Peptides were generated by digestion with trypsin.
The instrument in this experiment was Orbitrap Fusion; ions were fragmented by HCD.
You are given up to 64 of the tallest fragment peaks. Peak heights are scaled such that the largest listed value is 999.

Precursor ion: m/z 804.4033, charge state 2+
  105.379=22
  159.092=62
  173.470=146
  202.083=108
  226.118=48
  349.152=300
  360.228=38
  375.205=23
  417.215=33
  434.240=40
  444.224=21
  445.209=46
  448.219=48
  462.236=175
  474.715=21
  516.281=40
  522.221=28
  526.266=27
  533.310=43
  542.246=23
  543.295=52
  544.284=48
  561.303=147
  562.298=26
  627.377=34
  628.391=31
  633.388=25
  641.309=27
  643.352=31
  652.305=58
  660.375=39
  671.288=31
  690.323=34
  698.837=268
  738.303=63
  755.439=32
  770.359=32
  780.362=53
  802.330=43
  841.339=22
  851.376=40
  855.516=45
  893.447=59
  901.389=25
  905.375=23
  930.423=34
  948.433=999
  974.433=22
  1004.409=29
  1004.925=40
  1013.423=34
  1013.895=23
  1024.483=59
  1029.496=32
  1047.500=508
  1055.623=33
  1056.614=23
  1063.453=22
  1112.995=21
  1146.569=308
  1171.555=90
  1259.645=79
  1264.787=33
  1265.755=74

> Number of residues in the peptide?
Residues: 14.

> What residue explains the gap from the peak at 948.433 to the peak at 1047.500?
The gap amounts to 99.067; the matching residue is valine (V) at residue mass 99.068.

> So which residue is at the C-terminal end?
K (lysine).

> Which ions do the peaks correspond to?
m/z 202.083: b2
m/z 349.152: b3
m/z 360.228: internal FLV
m/z 375.205: internal NFL
m/z 434.240: a4
m/z 444.224: b4-H2O
m/z 445.209: b4-NH3
m/z 462.236: b4
m/z 474.715: y8++
m/z 522.221: y4
m/z 533.310: a5
m/z 542.246: internal PLTDD
m/z 543.295: b5-H2O
m/z 544.284: b5-NH3
m/z 561.303: b5
m/z 643.352: b6-NH3
m/z 660.375: b6
m/z 671.288: internal PLTDDE
m/z 738.303: y6
m/z 851.376: y7
m/z 930.423: y8-H2O
m/z 948.433: y8
m/z 1029.496: y9-H2O
m/z 1047.500: y9
m/z 1146.569: y10
m/z 1259.645: y11

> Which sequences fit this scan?
SNFLVVPLTDDEMK
Conf.: 0.99
Next best: none in contention
Another precursor seems to contribute: VIPQFMLQGGDFTR [z=2] - y6 652.305, y7 780.362, y8 893.447, y9 1024.483, y10 1171.555